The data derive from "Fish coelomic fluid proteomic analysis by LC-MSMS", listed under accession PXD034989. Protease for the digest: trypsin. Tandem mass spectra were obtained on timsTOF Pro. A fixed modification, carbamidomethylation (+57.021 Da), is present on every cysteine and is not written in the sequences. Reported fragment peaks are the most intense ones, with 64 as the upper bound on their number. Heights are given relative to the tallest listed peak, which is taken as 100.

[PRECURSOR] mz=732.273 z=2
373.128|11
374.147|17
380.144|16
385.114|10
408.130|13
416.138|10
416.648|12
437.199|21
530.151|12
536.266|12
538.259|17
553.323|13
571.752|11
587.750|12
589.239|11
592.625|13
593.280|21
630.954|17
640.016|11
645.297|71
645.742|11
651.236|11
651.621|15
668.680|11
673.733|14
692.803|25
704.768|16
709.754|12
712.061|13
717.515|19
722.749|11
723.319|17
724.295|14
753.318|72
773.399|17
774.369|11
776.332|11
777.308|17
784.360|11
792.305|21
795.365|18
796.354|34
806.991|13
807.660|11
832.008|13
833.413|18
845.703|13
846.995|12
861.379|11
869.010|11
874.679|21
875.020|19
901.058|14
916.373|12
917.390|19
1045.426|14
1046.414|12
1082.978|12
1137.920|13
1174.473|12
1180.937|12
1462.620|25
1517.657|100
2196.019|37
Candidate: ECEEYCGVMMR
Reliability: 99%
Modifications: only the fixed ones | Elemental formula: C57H90N16O21S4 | Intensity explained: 16% | Cleavages seen: 7 of 10 | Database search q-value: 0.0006 | Precursor neutral mass: 1462.531 Da | Residues the ladder does not order: E1-C2, M9-R11
Peak identities: 437.199 is y_3, 536.266 is y_4, 593.280 is y_5, 753.318 is y_6, 916.373 is y_7, 1045.426 is y_8, 1174.473 is y_9, 587.750 is y_9++, 530.151 is b_4-H2O